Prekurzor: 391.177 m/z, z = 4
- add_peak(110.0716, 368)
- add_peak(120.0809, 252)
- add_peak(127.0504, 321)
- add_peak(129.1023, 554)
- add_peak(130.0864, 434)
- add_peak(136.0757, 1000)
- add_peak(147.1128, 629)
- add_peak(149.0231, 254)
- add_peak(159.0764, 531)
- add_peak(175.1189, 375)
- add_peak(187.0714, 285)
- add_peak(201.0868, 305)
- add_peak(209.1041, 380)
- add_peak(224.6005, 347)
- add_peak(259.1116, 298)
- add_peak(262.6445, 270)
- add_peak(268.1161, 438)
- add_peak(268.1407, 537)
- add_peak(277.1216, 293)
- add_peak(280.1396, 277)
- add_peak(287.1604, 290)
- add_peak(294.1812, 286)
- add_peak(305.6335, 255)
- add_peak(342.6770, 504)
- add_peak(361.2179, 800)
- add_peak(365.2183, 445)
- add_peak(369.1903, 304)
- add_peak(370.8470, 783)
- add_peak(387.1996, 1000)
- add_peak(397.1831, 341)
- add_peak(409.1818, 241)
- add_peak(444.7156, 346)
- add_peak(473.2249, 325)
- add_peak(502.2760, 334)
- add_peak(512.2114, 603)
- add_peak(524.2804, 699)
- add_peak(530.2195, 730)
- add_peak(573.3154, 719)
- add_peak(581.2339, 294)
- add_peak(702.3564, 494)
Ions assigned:
- y1, 147.11
- y2, 294.18
- y3, 365.22
- y4, 502.28
- y5, 573.32
- y5^2, 287.16
- y6, 702.36
- y7^2, 387.20
- y8^2, 444.72
- y9^2, 473.22
- b4, 530.22
- y1-H2O, 129.10
- y1-NH3, 130.09
- y6-H2O^2, 342.68
- b2-H2O, 268.14
- b3-H2O, 397.18
- b4-H2O, 512.21
- internal DA-CO, 159.08
- internal DA, 187.07
- internal AE, 201.09
- internal AH, 209.10
- internal AHA, 280.14
- internal AEAH, 409.18
- immonium H, 110.07
- immonium F, 120.08
Proposed peptides:
- EREDSGDAEAHAFK	0.99
Explained intensity: 62%; From protein: Bromodomain-containing protein 7 (BRD7, Q9NPI1); Protein positions: 275-288; Species: Homo sapiens; Neutral mass: 1560.679 Da; Stretches of unproven order: E1-D4

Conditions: Sample origin: Homo sapiens. Sample conditions: material: peripheral blood mononuclear cell nuclear extract; treatment: none (nuclear proteome); extract: nuclear extract, FASP digest; method: label-free, SAX fractionation; fraction: SAX pH 6. Digestion of the proteins employed trypsin. Fragmentation used: HCD.